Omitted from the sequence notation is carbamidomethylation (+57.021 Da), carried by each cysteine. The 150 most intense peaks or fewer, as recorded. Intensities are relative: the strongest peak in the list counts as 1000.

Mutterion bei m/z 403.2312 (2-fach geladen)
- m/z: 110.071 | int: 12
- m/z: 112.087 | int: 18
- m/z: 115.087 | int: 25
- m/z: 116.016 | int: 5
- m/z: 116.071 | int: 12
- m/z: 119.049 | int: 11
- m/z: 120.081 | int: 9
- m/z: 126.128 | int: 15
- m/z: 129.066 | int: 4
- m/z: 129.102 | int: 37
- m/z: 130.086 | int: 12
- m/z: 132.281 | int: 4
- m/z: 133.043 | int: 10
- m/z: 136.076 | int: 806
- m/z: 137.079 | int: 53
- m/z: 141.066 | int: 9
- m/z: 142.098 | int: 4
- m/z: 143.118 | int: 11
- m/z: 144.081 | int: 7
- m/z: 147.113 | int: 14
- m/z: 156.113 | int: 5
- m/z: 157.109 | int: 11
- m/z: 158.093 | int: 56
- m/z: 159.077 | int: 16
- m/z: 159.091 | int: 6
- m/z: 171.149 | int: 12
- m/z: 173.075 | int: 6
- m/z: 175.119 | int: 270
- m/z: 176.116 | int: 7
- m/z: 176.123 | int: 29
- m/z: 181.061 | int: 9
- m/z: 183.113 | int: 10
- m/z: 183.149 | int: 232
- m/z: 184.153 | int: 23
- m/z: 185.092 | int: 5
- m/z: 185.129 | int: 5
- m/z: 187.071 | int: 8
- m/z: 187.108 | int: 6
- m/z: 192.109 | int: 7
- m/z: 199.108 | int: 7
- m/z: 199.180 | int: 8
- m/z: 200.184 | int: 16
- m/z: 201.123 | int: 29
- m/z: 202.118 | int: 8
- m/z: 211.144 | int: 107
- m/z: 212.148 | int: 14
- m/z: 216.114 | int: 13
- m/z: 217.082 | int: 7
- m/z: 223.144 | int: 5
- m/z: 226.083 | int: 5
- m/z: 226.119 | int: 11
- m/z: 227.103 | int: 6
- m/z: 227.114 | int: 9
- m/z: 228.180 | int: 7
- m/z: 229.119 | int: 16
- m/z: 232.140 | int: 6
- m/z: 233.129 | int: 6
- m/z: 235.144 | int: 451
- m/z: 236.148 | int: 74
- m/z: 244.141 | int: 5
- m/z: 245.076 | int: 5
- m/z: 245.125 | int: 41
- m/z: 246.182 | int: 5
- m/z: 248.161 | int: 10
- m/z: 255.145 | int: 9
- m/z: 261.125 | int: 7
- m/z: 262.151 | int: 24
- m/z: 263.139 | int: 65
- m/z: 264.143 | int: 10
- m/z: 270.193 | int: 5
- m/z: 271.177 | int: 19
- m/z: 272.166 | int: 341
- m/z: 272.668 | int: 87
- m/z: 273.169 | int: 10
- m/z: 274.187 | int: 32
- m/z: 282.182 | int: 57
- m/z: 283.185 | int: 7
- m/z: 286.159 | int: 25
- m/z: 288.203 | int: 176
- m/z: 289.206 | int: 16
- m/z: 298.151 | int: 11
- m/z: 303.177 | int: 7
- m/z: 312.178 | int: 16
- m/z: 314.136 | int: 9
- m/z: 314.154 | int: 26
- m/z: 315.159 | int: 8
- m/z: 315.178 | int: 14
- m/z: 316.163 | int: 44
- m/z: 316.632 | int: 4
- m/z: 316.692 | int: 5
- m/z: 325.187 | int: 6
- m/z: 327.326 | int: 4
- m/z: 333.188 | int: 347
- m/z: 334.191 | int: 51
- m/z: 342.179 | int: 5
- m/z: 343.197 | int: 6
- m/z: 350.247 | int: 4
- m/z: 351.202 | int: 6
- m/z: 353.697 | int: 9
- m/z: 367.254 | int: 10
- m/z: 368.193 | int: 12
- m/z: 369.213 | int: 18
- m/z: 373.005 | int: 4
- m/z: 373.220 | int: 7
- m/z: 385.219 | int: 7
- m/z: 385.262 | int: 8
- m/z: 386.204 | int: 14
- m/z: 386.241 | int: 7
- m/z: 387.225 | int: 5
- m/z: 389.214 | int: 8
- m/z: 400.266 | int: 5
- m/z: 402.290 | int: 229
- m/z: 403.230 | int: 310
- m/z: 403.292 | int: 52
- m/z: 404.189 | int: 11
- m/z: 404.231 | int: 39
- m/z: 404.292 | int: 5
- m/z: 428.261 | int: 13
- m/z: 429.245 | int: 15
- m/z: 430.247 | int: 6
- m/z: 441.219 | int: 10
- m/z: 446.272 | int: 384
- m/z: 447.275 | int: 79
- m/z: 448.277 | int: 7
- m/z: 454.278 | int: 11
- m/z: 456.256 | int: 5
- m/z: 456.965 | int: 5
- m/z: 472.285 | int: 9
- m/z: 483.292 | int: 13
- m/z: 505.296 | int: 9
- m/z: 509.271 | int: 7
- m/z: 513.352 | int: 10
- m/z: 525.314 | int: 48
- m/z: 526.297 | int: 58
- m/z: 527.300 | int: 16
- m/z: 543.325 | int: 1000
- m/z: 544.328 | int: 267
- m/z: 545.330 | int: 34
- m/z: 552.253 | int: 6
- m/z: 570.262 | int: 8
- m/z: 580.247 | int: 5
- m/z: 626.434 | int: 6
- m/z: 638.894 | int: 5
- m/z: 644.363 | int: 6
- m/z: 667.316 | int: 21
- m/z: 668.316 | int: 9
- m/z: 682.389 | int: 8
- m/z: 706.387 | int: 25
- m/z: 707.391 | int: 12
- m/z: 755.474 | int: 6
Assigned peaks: y1 +R 175.119 | y2 +S 262.151 | y3 +A 333.188 | y4 +L 446.272 | y5 +P 543.325 | y5(2+) 272.166 | y6 +Y 706.387 | y6(2+) 353.697 | b2 +VY 263.139 | y1-18 157.109 | y1-17 158.093 | y2-18 244.141 | y3-18 315.178 | y3-17 316.163 | y4-18 428.261 | y4-17 429.245 | y5-18 525.314 | b3-18 342.179 | a2 235.144 | p(2+) 403.230 | internal AS-18 141.066 | internal AS 159.077 | internal PL-28 183.149 | internal LA 185.129 | internal PL 211.144 | internal YP-28 233.129 | internal YP 261.125 | internal PLA 282.182 | internal PLAS 369.213 | imm(R-17) 112.087 | imm(Y) 136.076 | imm(Y) isotope 137.079 | y1 isotope 176.123 | internal PL-28 isotope 184.153 | internal PL isotope 212.148 | a2 isotope 236.148 | b2 isotope 264.143 | y5(2+) isotope 272.668 | y5(2+) 2nd isotope 273.169 | internal PLA isotope 283.185 | y3 isotope 334.191 | y4-17 isotope 430.247 | y4 isotope 447.275 | y4 2nd isotope 448.277 | y5 isotope 544.328 | y5 2nd isotope 545.330 | y6 isotope 707.391
Call: VYPLASR, probability 99%
Modifications: none | Chemical formula: C37H60N10O10 | Precursor error: -1.9 ppm | Cleavages seen: 6 of 6 | Observed mass: 804.448 Da

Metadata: The digest was prepared with trypsin. The peptides were measured on Q Exactive.